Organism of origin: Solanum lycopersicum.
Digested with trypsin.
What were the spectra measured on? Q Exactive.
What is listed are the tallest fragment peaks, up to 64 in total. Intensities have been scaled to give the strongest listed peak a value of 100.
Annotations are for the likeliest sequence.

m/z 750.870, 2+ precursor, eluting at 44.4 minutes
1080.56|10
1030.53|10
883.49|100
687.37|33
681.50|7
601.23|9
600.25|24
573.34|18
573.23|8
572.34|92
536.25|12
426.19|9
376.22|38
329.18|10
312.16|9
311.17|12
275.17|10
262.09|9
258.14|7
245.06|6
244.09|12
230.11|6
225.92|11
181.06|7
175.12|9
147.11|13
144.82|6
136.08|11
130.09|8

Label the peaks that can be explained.
mz,ion
130.09,y1-NH3
147.11,y1
230.11,internal TQ
244.09,b3
258.14,y2-NH3
262.09,internal NM[Oxidation]
275.17,y2
311.17,internal VTQ-H2O
312.16,internal PVD
329.18,internal VTQ
376.22,y3
572.34,y5
600.25,b6-H2O
601.23,b6-NH3
687.37,y6
883.49,y8
1030.53,y9

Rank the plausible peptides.
  EGGLNM[Oxidation]PVDPVTQK - very high